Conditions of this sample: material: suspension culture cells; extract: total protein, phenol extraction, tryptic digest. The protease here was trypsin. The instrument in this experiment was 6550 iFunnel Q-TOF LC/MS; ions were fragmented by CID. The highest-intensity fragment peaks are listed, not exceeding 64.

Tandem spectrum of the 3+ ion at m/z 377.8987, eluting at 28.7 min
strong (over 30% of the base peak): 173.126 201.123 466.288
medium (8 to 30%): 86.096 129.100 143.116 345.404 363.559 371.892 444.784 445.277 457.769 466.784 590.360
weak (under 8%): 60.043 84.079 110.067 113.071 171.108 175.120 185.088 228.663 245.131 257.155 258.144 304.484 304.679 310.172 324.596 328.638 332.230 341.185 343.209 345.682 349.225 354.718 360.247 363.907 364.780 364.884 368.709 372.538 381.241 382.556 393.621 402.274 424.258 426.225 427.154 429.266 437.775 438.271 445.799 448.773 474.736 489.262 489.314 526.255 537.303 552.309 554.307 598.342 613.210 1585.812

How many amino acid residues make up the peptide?
It contains 10 residues.

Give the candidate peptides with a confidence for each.
SLGLK[Carbamyl]TSVKR (90%)

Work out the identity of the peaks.
175.120	y1
489.314	y4
590.360	y5
381.241	y6^2
437.775	y7^2
466.288	y8^2
201.123	b2
258.144	b3
429.266	y7-17^2
457.769	y8-17^2
60.043	a1
173.126	a2
371.892	precursor-18^3
86.096	L/I immonium

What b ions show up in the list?
b2 and b3.

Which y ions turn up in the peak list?
y1, y4, y5, y6, y7 and y8.

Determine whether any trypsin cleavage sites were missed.
No cut occurred after K9, so the count is 1.

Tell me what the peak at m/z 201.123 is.
The identity of the m/z 201.123 peak is b2: the first 2 residues (SL), charge 1+.